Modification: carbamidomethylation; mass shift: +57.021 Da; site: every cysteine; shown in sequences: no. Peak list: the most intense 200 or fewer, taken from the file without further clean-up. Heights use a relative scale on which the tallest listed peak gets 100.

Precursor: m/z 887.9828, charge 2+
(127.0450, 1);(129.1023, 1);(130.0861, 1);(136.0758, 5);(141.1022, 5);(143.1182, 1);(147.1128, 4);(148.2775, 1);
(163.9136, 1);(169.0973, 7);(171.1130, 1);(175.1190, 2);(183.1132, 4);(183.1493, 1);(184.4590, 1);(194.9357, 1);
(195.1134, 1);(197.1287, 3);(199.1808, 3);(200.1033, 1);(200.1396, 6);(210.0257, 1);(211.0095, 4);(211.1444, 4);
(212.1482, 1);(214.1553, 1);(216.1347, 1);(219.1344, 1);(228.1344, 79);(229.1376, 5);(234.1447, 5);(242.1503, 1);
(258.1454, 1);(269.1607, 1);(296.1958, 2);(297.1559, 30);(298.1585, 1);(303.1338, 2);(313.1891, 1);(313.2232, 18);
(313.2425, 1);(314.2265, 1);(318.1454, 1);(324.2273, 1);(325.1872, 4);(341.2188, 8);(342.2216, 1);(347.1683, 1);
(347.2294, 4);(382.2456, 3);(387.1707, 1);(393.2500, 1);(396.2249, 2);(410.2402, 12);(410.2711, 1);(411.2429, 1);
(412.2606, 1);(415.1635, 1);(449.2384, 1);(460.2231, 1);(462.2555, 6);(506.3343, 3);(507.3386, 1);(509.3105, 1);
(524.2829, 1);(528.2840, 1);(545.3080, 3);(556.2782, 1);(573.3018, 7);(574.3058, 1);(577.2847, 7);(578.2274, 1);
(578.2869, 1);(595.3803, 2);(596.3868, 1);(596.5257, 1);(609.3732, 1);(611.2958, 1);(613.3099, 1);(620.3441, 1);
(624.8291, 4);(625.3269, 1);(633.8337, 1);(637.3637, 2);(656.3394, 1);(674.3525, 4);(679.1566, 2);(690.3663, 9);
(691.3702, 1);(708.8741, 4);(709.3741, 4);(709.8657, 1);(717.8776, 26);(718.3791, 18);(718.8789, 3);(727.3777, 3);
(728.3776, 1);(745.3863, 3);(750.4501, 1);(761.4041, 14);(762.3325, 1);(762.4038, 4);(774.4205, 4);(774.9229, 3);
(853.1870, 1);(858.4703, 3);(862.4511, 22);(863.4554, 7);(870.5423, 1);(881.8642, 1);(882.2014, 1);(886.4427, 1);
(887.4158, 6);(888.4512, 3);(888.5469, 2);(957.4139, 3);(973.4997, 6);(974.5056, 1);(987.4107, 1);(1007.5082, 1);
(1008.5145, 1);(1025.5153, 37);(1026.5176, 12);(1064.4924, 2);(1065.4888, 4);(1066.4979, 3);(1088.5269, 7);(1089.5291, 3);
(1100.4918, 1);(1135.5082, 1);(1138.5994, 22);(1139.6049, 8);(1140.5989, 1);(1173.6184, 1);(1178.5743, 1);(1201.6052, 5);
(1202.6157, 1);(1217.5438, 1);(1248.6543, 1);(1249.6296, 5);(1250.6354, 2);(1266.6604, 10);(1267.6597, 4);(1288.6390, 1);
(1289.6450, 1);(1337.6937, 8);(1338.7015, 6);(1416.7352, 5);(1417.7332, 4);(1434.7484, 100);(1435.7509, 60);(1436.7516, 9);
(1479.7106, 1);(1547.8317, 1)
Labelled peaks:
ion	m/z
y1 +K	147.1128
y2 +S	234.1447
y3 +L	347.2294
y4 +D	462.2555
y5 +D	577.2847
y6 +L	690.3663
y7 +A	761.4041
y8 +T	862.4511
y9 +Y	1025.5153
y10 +L	1138.5994
y11 +Q	1266.6604
y11++	633.8337
y12 +A	1337.6937
y13 +P	1434.7484
y13++	717.8776
y14 +I	1547.8317
y14++	774.4205
b3 +GGL	228.1344
b4 +I	341.2188
b6 +PA	509.3105
b7 +Q	637.3637
b8 +L	750.4501
y1-H2O	129.1023
y1-NH3	130.0861
y2-H2O	216.1347
y9-H2O	1007.5082
y11-H2O	1248.6543
y11-NH3	1249.6296
y11-H2O++	624.8291
y13-H2O	1416.7352
y13-H2O++	708.8741
b7-NH3	620.3441
a3	200.1396
a4	313.2232
a7	609.3732
int(PA-CO)	141.1022
int(GL-CO)	143.1182
int(PA)	169.0973
int(GL)	171.1130
int(IP-CO)	183.1493
int(AQ)	200.1033
int(IP)	211.1444
int(QL-CO)	214.1553
int(QL)	242.1503
int(PAQ)	297.1559
int(AQL)	313.1891
int(LIP)	324.2273
int(IPAQ)	410.2402
int(LYTA)	449.2384
int(PAQLY)	573.3018
int(PAQLYT)	674.3525
imm(Y)	136.0758
int(IP) 13C	212.1482
b3 13C	229.1376
int(PAQ) 13C	298.1585
a4 13C	314.2265
b4 13C	342.2216
int(IPAQ) 13C	411.2429
int(PAQLY) 13C	574.3058
y5 13C	578.2869
y11-H2O++ 13C	625.3269
y6 13C	691.3702
y13-H2O++ 13C	709.3741
y13++ 13C	718.3791
y13++ 13C2	718.8789
y7 13C	762.4038
y14++ 13C	774.9229
y8 13C	863.4554
y9-H2O 13C	1008.5145
y9 13C	1026.5176
y10 13C	1139.6049
y10 13C2	1140.5989
y11-NH3 13C	1250.6354
y11 13C	1267.6597
y12 13C	1338.7015
y13-H2O 13C	1417.7332
y13 13C	1435.7509
y13 13C2	1436.7516
Best hit: GGLIPAQLYTALDDLSK 0.99
Mods: none
Explained intensity: 83%
Bonds covered: 14 of 16
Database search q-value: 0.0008
Source protein: Sulfite reductase [ferredoxin] (sir, P72854)
Taxon: Synechocystis sp.
Measured neutral mass: 1773.951 Da
Cleavage: one end was not made by the enzyme
Residues the ladder does not order: G1-L3

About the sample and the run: The sample comes from Synechocystis sp. PCC 6803 substr. GT-I. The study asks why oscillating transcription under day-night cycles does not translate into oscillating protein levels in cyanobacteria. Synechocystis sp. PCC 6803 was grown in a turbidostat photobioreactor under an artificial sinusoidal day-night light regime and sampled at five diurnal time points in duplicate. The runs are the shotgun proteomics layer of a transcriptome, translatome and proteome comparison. Sample details: strain: PCC 6803 substrain GT-I; material: cells; medium: BG-11; setting: turbidostat photobioreactor, artificial day-night light regime, 7% CO2. Digestion: trypsin. Recorded with HCD fragmentation (instrument: Q Exactive HF).